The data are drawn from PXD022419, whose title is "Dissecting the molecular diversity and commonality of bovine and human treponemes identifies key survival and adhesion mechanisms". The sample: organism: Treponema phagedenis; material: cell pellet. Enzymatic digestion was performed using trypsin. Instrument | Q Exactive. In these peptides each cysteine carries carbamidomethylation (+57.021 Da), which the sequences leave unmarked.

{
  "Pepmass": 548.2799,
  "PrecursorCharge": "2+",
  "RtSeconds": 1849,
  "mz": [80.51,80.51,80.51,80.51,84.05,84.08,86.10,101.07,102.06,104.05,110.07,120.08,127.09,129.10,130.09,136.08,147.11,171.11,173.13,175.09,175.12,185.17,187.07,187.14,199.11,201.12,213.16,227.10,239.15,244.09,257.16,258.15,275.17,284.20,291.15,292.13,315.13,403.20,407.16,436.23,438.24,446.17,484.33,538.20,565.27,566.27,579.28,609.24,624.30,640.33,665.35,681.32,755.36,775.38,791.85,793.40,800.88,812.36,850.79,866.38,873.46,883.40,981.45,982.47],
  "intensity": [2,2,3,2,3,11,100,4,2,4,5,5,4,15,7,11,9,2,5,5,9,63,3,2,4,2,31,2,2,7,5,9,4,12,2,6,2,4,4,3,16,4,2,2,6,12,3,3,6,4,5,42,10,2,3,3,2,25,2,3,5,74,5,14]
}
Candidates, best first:
#1 IVAMGGEYQK (0.99)
Formula: C48H78N12O15S
Theoretical neutral mass: 1094.5430 Da
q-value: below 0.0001
Measured neutral mass: 1094.545 Da
Stretches of unproven order: G6-E7
Assigned peaks:
86.10 → L/I immonium
883.40 → y8
185.17 → a2
681.32 → y6
213.16 → b2
812.36 → y7
438.24 → y3
129.10 → y1-H2O
982.47 → y9
284.20 → b3
84.08 → K-NH3 immonium
136.08 → Y immonium
147.11 → y1
258.15 → y2-NH3
244.09 → internal GGE
130.09 → y1-NH3
292.13 → internal YQ
624.30 → y5
257.16 → y2-H2O
104.05 → M immonium
407.16 → internal GGEY
275.17 → y2
101.07 → Q immonium
187.07 → internal GE
84.05 → E-H2O immonium
866.38 → y8-NH3
171.11 → internal VA
102.06 → E immonium